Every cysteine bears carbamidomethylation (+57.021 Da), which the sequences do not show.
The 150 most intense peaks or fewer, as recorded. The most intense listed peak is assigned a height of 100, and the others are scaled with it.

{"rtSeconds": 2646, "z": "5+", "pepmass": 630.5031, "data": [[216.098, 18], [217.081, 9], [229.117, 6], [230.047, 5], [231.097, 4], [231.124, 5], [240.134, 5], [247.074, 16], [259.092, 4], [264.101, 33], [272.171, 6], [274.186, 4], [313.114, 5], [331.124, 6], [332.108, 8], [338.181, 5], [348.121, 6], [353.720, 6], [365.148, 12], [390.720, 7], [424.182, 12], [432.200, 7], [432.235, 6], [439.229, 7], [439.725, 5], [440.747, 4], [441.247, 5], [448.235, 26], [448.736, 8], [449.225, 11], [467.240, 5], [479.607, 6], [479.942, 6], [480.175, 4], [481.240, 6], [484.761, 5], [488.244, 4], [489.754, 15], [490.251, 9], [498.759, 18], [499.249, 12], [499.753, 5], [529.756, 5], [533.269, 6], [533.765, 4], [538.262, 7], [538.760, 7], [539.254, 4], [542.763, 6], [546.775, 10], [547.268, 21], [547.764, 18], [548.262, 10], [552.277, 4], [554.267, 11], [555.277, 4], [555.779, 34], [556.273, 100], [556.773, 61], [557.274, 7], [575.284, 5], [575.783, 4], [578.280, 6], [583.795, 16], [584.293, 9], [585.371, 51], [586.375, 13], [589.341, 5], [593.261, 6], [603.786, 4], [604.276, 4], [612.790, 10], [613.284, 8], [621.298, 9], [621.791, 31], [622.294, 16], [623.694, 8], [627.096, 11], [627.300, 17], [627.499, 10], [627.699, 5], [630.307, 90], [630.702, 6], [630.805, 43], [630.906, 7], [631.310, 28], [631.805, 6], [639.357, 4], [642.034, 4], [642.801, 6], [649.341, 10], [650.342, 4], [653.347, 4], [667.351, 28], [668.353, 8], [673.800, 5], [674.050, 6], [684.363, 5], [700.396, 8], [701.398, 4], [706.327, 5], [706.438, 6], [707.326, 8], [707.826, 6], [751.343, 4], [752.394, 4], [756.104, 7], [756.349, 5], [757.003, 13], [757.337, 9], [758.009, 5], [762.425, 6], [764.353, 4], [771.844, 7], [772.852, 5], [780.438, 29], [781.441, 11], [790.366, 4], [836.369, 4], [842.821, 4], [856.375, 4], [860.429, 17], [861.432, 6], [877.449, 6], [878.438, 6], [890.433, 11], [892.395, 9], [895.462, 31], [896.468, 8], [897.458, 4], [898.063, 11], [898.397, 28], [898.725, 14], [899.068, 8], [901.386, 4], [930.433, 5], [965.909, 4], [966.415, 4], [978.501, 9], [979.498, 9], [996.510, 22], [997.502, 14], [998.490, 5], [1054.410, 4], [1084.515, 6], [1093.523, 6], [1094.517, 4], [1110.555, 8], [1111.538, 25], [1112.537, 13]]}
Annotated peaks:
ion	m/z
y2 +VR	274.186
y5 +PTL	585.371
y6 +D	700.396
y7 +C	860.429
y8(2+) +H	499.249
y9 +S	1084.515
y9(2+)	542.763
y10(2+) +A	578.280
y11(2+) +E	642.801
y12(2+) +E	707.326
y13(2+) +E	771.844
y14(2+) +E	836.369
y19(3+)	757.003
y23(3+)	898.063
b8(2+)	440.747
b8-17(2+)	432.235
p-17(5+)	627.096
y8(2+) isotope	499.753
y5 isotope	586.375
p-17(5+) isotope	627.300
p-17(5+) 2nd isotope	627.499
p-17(5+) 3rd isotope	627.699
y6 isotope	701.398
y12(2+) isotope	707.826
y19(3+) isotope	757.337
y7 isotope	861.432
y23(3+) isotope	898.397
y23(3+) 2nd isotope	898.725
Ranking:
  KSIKPPNDPNKEEEEEEASHCDPTLVR 99%
Formula: C131H210N38O50S
Calculated monoisotopic mass: 3147.4779 Da
Share of listed intensity explained: 18%
Protein: Anion exchange protein (A4K8Z4)
Residues whose order the peaks leave open: K1-K4, P5-D8, P9-E13, P23-L25, V26-R27

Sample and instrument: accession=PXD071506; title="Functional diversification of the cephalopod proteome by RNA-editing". The study covers Homo sapiens and Doryteuthis pealeii. The protease here was trypsin. Spectra were recorded on Orbitrap Exploris 480 using HCD fragmentation.